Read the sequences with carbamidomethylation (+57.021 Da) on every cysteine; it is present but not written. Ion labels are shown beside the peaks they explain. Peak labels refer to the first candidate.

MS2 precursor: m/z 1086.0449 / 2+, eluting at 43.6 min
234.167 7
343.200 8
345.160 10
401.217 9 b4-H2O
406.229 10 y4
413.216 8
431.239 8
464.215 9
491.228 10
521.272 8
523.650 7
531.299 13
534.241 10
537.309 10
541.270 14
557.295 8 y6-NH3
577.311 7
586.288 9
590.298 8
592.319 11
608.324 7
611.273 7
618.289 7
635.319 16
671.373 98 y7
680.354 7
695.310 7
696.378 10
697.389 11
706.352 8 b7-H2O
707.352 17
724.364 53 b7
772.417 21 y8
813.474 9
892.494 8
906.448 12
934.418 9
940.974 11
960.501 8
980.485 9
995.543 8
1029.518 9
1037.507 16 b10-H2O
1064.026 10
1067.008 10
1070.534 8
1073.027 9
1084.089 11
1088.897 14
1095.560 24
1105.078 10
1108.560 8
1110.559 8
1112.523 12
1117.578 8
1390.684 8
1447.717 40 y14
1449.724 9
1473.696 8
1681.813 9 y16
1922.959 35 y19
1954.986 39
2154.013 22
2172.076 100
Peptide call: TFLGASFPAYSAWTPPAGTTK
Confidence in the match: good, 90%
Chemical formula: C103H147N23O29; Theoretical neutral mass: 2170.0735 Da; Explained intensity: 32%; Backbone bonds with an ion: 6 of 20; Protein: DUF1800 domain-containing protein (CCNA_02497, A0A0H3CAT6); Protein positions: 309-329; Organism: Caulobacter vibrioides; Residues whose order the peaks leave open: T1-F2, L3-A5, S6-F7, P8-W13, P15-A17, G18-K21

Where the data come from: The sample derives from Caulobacter vibrioides NA1000. Protease used: trypsin. Tandem mass spectra were obtained on timsTOF Pro.